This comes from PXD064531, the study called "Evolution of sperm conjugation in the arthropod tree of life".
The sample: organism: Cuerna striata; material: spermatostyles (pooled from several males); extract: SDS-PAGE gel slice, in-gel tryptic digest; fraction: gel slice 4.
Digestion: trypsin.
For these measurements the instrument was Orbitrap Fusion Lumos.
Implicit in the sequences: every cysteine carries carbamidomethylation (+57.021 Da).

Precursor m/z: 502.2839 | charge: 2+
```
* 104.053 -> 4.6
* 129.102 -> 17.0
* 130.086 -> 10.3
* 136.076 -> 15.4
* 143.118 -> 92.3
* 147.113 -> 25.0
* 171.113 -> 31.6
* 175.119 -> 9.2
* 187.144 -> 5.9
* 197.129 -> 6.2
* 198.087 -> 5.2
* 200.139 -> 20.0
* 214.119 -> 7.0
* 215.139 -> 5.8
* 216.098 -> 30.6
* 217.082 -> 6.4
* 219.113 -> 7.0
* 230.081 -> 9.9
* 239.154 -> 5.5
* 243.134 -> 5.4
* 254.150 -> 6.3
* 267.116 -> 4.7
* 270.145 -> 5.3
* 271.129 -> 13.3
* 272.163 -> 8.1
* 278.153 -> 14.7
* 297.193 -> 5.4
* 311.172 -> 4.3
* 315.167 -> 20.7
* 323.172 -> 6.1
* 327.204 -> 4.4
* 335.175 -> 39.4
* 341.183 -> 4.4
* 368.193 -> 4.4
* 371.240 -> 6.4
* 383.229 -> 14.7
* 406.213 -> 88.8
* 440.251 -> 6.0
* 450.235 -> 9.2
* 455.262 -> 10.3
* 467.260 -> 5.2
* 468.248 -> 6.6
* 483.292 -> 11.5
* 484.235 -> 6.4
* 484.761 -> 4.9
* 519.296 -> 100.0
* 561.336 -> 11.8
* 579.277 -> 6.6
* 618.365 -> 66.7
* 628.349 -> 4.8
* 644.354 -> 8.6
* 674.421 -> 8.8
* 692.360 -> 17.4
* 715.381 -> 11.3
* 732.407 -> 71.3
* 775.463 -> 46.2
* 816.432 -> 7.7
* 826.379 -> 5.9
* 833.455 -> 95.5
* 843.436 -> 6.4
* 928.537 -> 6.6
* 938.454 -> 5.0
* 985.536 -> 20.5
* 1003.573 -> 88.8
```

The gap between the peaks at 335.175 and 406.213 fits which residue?
Taking the difference yields 71.038, in agreement with alanine (A), residue mass 71.037.

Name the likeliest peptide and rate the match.
GLTNVIAGMK
Match confidence: near certain

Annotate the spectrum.
y5	519.296
y8	833.455
a2	143.118
y4	406.213
y7	732.407
y6	618.365
y3	335.175
b2	171.113
internal TN	216.098
y1	147.113
internal TNV	315.167
y1-18	129.102
y2	278.153
y7-17	715.381
y1-17	130.086
b3	272.163
y8-17	816.432
internal NV	214.119
y9-18	928.537
b5-17	468.248
b3-18	254.150
internal LT-18	197.129
internal LT-28	187.144
internal LT	215.139
b5-18	467.260
internal TN-18	198.087
Imm-M	104.053
b4-18	368.193
internal NVI	327.204

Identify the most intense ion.
The annotation at m/z 519.296 is y5, which stands for the last 5 residues (IAGMK), charge 1+.

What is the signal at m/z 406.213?
m/z 406.213 is labelled y4, which refers to the last 4 residues (AGMK), charge 1+.

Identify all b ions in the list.
b2 and b3.

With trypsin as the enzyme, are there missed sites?
Missed cleavages: none.